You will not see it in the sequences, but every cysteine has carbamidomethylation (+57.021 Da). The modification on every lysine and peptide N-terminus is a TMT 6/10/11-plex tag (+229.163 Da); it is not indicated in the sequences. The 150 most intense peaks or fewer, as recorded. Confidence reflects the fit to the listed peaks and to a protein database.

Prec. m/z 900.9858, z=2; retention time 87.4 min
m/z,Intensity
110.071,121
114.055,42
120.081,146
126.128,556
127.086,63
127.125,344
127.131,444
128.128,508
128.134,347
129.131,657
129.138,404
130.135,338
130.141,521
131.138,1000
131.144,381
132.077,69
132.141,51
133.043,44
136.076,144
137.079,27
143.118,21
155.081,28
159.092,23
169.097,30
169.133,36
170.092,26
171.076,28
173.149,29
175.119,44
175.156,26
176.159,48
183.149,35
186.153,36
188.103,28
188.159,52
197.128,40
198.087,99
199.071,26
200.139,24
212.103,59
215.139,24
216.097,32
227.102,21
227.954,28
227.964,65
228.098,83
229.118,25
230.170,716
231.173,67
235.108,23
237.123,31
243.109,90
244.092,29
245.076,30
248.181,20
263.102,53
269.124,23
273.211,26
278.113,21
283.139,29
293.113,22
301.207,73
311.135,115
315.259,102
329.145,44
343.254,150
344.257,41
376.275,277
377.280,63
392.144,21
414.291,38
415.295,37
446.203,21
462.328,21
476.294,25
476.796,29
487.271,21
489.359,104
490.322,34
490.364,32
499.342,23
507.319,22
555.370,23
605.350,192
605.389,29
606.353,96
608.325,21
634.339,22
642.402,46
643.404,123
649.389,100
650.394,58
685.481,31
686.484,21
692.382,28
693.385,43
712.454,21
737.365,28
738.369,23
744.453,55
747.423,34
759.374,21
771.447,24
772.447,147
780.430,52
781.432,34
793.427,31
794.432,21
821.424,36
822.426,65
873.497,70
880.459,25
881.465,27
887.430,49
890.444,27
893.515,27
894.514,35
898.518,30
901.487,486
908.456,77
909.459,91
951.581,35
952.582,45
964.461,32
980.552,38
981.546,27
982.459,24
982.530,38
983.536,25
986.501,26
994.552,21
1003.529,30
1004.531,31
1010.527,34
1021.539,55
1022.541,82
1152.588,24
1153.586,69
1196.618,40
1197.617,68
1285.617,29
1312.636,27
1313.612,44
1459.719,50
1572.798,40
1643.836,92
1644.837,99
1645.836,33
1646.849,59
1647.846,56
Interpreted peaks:
mz,ion
376.28,y1 +K
489.36,y2 +L
649.39,y3 +C
780.43,y4 +M
893.52,y5 +L
980.55,y6 +S
1196.62,y8 +SE
343.25,b1 +L
490.32,b2 +F
605.35,b3 +D
692.38,b4 +S
821.42,b5 +E
908.46,b6 +S
1021.54,b7 +L
1152.59,b8 +M
890.44,b6-H2O
1003.53,b7-H2O
315.26,a1
462.33,a2
793.43,a5
880.46,a6
120.08,imm. F
133.04,imm. C(cam)
230.17,whole tag
126.13,reporter
127.13,reporter
127.13,reporter
128.13,reporter
128.13,reporter
129.13,reporter
129.14,reporter
130.14,reporter
130.14,reporter
131.14,reporter
131.14,reporter
132.14,reporter 13C
231.17,whole tag 13C
344.26,b1 13C
377.28,y1 13C
490.36,y2 13C
606.35,b3 13C
650.39,y3 13C
781.43,y4 13C
794.43,a5 13C
881.47,a6 13C
1004.53,b7-H2O 13C
Proposed peptide: LFDSESLMCLK
Reliability: 0.99
Calculated monoisotopic mass: 1799.9567 Da | Error: +0.2 ppm | Bond coverage: 10 of 10 | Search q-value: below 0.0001 | Taxon: Drosophila melanogaster | Measured neutral mass: 1799.957 Da

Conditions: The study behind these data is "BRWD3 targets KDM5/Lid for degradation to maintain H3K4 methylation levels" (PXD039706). Source species: Drosophila melanogaster. Experimental condition: material: embryos; time: 18-24 h after egg laying; extract: anti-HA immunoprecipitation; mixed conditions: BRWD3-HA IP and Oregon-R control IP, 3 replicates each. The sample was digested using trypsin. The peptide ions were fragmented by HCD; the mass spectrometer was Orbitrap Fusion.